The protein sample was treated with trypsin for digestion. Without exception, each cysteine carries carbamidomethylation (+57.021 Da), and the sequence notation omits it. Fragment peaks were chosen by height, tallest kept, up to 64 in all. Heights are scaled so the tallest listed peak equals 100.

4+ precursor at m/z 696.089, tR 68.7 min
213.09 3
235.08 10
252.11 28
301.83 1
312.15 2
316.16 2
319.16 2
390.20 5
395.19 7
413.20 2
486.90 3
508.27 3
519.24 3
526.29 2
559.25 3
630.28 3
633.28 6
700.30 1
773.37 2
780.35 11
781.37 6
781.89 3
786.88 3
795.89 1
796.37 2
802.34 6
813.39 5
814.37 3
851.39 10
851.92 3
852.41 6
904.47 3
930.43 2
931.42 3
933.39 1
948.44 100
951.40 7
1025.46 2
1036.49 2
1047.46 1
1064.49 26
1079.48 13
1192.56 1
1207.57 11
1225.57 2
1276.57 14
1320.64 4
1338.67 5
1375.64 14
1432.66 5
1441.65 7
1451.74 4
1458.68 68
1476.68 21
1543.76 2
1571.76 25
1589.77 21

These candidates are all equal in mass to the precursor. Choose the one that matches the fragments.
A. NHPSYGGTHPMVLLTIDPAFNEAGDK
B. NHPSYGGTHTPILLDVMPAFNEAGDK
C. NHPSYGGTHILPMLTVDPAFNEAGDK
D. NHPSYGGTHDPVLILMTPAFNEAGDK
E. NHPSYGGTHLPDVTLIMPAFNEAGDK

Final answer: E, NHPSYGGTHLPDVTLIMPAFNEAGDK.

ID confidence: near certain
Matched peaks: 319.16 y3, 390.20 y4, 519.24 y5, 633.28 y6, 780.35 y7, 851.39 y8, 948.44 y9, 1079.48 y10, 1192.56 y11, 252.11 b2, 951.40 b9, 1064.49 b10, 1276.57 b12, 1375.64 b13, 1476.68 b14, 1589.77 b15, 851.92 b16 2+, 930.43 y9-H2O, 931.42 y9-NH3, 235.08 b2-NH3, 933.39 b9-H2O, 1047.46 b10-NH3, 630.28 b12-NH3 2+, 1458.68 b14-H2O, 1571.76 b15-H2O, 1036.49 a10, 213.09 internal PD, 312.15 internal PDV, 316.16 internal PAF, 413.20 internal PDVT, 526.29 internal PDVTL, 559.25 internal PAFNE